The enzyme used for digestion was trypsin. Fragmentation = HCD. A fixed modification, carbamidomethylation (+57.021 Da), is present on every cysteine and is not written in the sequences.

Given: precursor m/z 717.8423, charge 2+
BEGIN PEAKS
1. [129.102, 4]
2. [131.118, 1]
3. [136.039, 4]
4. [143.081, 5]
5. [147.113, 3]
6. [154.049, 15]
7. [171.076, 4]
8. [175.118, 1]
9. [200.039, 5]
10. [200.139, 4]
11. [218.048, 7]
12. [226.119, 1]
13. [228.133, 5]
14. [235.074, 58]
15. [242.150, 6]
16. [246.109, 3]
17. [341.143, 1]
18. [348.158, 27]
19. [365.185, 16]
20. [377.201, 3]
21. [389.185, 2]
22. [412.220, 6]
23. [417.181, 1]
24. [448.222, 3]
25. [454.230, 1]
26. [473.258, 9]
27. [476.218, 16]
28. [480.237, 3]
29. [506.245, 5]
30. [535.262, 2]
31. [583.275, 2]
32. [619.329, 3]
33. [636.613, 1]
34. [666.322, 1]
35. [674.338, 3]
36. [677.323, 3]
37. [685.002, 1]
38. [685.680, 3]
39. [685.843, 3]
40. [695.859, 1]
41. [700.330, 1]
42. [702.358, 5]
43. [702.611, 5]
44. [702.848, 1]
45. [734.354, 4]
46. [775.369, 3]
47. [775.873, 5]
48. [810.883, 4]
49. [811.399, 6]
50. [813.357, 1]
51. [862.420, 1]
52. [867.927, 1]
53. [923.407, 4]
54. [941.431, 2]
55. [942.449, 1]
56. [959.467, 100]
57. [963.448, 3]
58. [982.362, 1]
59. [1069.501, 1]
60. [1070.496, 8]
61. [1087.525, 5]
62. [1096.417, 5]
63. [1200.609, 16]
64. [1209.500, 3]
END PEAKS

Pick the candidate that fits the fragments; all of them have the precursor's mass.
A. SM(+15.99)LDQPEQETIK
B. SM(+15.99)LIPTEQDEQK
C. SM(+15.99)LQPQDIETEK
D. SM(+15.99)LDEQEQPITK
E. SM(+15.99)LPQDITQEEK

SM(+15.99)LQPQDIETEK, choice C. Per candidate, the matched b and y ions number 6 for A, 6 for B, 13 for C, 6 for D and 7 for E.

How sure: 99%
Peak identities: 129.102 (y_1-H2O); 147.113 (y_1); 171.076 (b_2-CH4SO); 226.119 (internal-QP); 235.074 (b_2); 242.150 (internal-LQ); 341.143 (internal-PQD); 348.158 (b_3); 377.201 (y_3); 389.185 (internal-M(+15.99)LQ); 412.220 (b_4-CH4SO); 448.222 (a_4); 454.230 (internal-PQDI); 476.218 (b_4); 480.237 (y_8 2+); 506.245 (y_4); 535.262 (y_9-H2O 2+); 583.275 (internal-PQDIE); 619.329 (y_5); 685.843 (p-CH4SO 2+); 734.354 (y_6); 862.420 (y_7); 942.449 (y_8-NH3); 959.467 (y_8); 1070.496 (y_9-NH3); 1087.525 (y_9); 1200.609 (y_10)